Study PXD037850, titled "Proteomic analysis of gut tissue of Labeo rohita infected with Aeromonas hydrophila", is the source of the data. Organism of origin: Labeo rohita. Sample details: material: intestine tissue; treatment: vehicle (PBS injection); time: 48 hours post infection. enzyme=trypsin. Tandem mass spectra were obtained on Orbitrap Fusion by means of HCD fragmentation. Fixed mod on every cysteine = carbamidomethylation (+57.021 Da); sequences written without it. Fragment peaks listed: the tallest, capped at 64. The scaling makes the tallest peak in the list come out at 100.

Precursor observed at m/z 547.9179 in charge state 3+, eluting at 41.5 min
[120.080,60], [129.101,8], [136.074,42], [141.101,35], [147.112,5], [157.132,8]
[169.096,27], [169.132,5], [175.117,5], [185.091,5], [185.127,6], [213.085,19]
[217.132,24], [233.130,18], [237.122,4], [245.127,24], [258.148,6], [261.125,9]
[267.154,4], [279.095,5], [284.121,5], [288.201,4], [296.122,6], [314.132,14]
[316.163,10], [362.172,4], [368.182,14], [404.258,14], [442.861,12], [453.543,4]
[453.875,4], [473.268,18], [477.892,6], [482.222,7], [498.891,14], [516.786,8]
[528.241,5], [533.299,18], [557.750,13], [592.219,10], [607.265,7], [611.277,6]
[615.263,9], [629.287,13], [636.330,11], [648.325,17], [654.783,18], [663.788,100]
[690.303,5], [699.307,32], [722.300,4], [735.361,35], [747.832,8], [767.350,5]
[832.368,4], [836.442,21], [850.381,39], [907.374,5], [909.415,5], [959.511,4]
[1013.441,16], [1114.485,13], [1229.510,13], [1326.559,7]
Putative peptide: FPAPDTYDSDETRK
Match confidence: 99%
Mods: none; Theoretical neutral mass: 1640.7318 Da; Precursor error: +0.0 ppm; Share of listed intensity explained: 82%; Bonds covered: 12 of 13; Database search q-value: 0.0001; Organism: Labeo rohita; Observed mass: 1640.732 Da; Residues whose order the peaks leave open: T12-R13
Fragment matches: 663.788 = y11++, 120.080 = immonium F, 136.074 = immonium Y, 850.381 = y7, 141.101 = int(PA-CO), 735.361 = y6, 699.307 = y12++, 169.096 = int(PA), 245.127 = b2, 217.132 = a2, 213.085 = int(PD), 533.299 = y4, 654.783 = y11-H2O++, 648.325 = y5, 1013.441 = y8, 404.258 = y3, 314.132 = int(PDT), 368.182 = y6++, 498.891 = y13+++, 1114.485 = y9, 1229.510 = y10, 557.750 = y9++, 629.287 = b6, 442.861 = y11+++, 592.219 = int(PDTYD), 316.163 = b3, 615.263 = y10++, 747.832 = y13++, 129.101 = y1-H2O, 1326.559 = y11, 482.222 = int(PAPDT), 296.122 = int(PDT-H2O), 258.148 = y4-H2O++, 611.277 = b6-H2O, 185.091 = int(PD-CO), 528.241 = b5, 690.303 = y12-H2O++, 907.374 = b8, 147.112 = y1, 284.121 = int(APD), 279.095 = int(YD), 267.154 = y4++, 832.368 = y7-H2O
Likely interfering peptide: M[Oxidation]LTVYPQTK (2+, m/z 548.79): 261.125 = b2, 362.172 = b3, 473.268 = y4, 636.330 = y5, 836.442 = y7